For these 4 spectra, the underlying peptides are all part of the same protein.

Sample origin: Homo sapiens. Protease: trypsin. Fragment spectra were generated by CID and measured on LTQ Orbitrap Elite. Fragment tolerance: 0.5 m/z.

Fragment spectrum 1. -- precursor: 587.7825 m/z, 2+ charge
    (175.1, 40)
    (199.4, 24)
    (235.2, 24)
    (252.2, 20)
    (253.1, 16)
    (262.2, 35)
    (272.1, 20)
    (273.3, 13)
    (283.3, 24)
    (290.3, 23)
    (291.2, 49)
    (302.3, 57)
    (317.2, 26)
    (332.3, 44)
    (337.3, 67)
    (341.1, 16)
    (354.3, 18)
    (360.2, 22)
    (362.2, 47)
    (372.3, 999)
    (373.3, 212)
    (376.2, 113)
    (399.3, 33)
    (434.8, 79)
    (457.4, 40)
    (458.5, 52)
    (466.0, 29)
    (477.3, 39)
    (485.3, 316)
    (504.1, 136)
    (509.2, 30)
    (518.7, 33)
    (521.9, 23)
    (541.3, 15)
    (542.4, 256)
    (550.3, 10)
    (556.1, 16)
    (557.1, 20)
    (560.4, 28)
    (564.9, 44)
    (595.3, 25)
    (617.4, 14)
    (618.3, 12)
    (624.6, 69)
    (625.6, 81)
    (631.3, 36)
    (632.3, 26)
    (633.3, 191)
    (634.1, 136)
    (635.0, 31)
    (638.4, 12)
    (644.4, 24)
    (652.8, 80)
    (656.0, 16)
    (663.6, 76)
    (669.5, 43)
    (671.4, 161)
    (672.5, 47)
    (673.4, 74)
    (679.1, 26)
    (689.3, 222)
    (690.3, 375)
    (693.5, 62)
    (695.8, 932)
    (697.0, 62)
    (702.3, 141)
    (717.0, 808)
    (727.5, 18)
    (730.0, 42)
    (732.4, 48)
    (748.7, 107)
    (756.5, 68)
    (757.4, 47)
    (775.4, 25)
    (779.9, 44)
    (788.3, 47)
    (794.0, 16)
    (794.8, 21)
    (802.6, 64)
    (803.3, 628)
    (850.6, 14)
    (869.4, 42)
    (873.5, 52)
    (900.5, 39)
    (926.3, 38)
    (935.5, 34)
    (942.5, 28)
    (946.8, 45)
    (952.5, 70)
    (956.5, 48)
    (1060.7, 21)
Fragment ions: 302.3 = b2, 372.3 = y3, 485.3 = y4, 504.1 = b4, 542.4 = y5, 633.3 = b5, 671.4 = y6, 672.5 = y6 iso1, 690.3 = b6, 802.6 = y7, 803.3 = b7, 873.5 = y8, 900.5 = b8
Proposed peptide: (+27.99)-IC(+57.02)AMEGLPQK 90%

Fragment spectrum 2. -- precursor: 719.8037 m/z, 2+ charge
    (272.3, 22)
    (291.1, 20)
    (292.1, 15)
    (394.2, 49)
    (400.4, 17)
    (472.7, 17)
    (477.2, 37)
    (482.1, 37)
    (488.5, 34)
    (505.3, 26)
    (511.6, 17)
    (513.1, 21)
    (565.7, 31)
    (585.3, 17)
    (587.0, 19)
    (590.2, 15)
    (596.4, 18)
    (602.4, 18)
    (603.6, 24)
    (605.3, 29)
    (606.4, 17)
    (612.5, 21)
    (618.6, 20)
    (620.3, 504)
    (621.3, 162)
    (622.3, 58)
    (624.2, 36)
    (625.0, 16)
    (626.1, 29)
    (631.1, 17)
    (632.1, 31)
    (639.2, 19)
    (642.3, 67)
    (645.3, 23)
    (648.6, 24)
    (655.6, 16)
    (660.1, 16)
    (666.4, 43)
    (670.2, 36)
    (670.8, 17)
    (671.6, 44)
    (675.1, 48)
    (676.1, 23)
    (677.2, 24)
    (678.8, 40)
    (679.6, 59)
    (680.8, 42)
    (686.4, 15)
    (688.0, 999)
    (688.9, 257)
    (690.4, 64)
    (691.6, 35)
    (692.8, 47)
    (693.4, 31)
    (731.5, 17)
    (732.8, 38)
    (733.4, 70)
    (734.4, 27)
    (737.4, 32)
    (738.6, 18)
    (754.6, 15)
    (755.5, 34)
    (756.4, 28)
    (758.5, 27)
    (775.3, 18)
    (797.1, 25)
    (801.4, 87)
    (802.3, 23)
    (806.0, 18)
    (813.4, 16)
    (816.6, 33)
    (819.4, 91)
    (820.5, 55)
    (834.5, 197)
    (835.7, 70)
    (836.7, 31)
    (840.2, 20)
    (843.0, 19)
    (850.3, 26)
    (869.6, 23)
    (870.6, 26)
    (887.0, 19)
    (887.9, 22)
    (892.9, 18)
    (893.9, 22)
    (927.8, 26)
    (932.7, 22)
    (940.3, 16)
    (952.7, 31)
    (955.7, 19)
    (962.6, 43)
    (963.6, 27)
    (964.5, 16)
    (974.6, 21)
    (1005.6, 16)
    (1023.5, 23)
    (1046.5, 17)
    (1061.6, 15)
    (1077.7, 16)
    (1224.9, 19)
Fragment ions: 394.2 = y3, 477.2 = b4, 505.3 = y4-H2O, 605.3 = b5, 620.3 = y5, 621.3 = y5 iso1, 733.4 = y6, 734.4 = y6 iso1, 801.4 = b7-H2O, 819.4 = b7, 820.5 = b7 iso1, 834.5 = y7, 835.7 = y7 iso1, 962.6 = y8, 963.6 = y8 iso1
Proposed peptide: C(+39.99)M(+15.99)ADKTLPEC(+57.02)SK 90%

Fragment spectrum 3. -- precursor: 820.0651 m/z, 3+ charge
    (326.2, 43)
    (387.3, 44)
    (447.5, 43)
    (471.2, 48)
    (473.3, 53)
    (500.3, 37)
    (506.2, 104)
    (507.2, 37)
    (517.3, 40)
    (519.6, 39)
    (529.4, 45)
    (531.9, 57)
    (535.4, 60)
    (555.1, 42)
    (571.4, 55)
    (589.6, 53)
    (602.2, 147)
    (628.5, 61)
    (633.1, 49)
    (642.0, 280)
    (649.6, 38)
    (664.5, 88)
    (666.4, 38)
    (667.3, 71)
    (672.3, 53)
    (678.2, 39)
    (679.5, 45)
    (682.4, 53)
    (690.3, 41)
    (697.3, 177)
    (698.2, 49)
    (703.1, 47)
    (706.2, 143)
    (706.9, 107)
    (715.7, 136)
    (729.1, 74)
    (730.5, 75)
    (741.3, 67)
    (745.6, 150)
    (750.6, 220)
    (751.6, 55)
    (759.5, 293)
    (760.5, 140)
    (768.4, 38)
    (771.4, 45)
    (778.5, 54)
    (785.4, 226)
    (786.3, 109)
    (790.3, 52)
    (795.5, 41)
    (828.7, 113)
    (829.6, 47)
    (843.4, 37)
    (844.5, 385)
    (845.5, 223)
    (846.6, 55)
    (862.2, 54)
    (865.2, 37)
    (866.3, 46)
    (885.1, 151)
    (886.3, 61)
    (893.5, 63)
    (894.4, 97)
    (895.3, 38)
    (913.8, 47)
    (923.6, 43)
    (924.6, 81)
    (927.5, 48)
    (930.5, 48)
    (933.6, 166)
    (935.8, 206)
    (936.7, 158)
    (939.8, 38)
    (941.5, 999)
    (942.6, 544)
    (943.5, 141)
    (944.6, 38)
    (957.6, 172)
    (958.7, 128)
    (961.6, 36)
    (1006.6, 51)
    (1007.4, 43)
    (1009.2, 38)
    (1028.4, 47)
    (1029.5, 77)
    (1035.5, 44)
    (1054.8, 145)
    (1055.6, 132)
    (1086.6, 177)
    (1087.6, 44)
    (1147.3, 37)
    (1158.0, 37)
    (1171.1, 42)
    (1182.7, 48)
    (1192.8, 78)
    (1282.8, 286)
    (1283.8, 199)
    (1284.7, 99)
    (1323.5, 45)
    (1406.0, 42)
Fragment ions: 517.3 = y4, 672.3 = b6-H2O, 690.3 = b6, 715.7 = y12^2+, 730.5 = y6, 750.6 = b13-H2O^2+, 759.5 = b13^2+, 785.4 = b7-H2O, 786.3 = b7-H2O iso1, 828.7 = y14^2+, 844.5 = y7, 845.5 = y7 iso1, 885.1 = y15^2+, 923.6 = y8-H2O, 924.6 = y8-NH3, 935.8 = y16^2+, 941.5 = y8, 942.6 = y8 iso1, 1029.5 = b9, 1054.8 = y9, 1182.7 = y10
Proposed peptide: C(+39.99)MADKTLPEC(+57.02)SKLPNNVLQEK 85%; or none of these 15%

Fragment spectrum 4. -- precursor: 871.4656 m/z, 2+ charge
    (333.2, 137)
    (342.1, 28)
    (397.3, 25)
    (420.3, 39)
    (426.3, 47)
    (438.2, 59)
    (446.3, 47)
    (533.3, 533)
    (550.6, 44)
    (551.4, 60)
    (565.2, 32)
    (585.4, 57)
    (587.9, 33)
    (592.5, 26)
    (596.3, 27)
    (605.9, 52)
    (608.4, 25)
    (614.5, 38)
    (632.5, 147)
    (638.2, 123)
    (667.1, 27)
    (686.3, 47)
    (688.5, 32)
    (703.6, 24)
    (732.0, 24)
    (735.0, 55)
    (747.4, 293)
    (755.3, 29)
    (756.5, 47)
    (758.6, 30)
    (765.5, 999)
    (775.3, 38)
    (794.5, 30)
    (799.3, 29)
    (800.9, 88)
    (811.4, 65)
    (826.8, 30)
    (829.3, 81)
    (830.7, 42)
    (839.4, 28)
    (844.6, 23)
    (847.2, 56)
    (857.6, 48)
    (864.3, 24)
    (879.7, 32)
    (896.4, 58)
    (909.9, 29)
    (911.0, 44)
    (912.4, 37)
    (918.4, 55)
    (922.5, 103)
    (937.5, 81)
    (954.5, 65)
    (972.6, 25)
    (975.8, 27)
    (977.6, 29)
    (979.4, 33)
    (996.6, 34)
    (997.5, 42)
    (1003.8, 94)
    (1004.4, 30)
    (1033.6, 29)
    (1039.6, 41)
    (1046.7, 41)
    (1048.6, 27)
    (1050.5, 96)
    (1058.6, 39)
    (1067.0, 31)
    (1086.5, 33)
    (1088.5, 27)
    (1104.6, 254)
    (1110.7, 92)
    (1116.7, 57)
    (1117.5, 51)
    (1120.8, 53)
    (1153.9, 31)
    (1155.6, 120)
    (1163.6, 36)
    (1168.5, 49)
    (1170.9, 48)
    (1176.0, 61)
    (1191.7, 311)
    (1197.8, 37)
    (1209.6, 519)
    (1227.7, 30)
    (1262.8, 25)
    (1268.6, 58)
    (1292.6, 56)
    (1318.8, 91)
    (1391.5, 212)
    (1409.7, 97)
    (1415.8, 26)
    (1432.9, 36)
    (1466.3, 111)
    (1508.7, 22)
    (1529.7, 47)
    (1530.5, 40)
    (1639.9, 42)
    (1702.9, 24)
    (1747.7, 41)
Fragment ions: 333.2 = y3, 420.3 = b4-H2O, 438.2 = b4, 446.3 = y4, 533.3 = y5, 551.4 = b5, 614.5 = y6-H2O, 632.5 = y6, 638.2 = b6, 765.5 = y14^2+, 800.9 = y15^2+, 997.5 = b9, 1003.8 = y9, 1086.5 = y10-H2O, 1104.6 = y10, 1110.7 = b10, 1191.7 = y11, 1209.6 = b11, 1409.7 = b13, 1415.8 = y13-NH3, 1432.9 = y13, 1529.7 = y14, 1530.5 = y14 iso1
Proposed peptide: (+27.99)-IAPQLSTEELVSLGEK 90%

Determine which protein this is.
Afamin (AFM, P43652).

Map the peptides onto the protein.
CMADKTLPECSK (77-88), CMADKTLPECSKLPNNVLQEK (77-97), ICAMEGLPQK (98-107), IAPQLSTEELVSLGEK (438-453).

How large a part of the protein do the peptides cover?
47 of 599 residues, which is 8%.